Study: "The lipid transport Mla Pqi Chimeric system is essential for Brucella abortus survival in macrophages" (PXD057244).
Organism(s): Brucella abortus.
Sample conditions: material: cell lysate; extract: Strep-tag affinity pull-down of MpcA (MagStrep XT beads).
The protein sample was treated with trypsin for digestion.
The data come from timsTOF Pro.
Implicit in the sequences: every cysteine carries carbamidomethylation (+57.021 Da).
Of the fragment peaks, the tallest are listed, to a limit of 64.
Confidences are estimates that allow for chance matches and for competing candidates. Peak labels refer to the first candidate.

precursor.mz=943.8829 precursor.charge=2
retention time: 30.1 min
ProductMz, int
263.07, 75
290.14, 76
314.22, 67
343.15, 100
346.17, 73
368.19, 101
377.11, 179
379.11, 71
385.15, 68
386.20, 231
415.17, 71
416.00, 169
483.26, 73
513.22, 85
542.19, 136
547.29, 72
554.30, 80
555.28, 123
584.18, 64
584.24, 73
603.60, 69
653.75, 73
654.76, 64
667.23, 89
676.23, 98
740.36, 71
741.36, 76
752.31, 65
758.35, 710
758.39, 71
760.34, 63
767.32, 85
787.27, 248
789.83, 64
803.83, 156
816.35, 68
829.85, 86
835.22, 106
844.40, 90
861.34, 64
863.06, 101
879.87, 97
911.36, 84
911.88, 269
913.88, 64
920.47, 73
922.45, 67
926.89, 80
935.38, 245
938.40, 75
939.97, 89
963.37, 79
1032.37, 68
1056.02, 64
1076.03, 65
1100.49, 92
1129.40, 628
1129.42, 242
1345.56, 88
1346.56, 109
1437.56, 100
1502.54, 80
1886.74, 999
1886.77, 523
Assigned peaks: 542.19 y5 | 787.27 y8 | 1032.37 y11 | 1129.40 y12 | 386.20 b4 | 483.26 b5 | 554.30 b6 | 758.35 b8 | 1100.49 b12 | 1345.56 b15 | 803.83 b18^2 | 861.34 b19^2 | 1437.56 y16-64 | 368.19 b4-18 | 911.88 prec-64^2 | 935.38 prec-17^2 | 343.15 PGGM internal | 377.11 GGM[+15.9949]D internal | 1346.56 b15+i
Rank 1: KDAAPAGM[+15.9949]PGGMGGMGGM[+15.9949]DF (90%)
Modifications: oxidation on M8 and oxidation on M18
Formula: C76H119N21O27S4
Calculated mass: 1885.7467 Da
Error: +2.4 ppm
Share of listed intensity explained: 42%
Bond coverage: 9 of 19
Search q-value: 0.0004
Species: Brucella abortus
Neutral mass: 1885.751 Da
Order taken from the database: K1-A4, G7-M8, G10-M12, G13-M15, G16-M18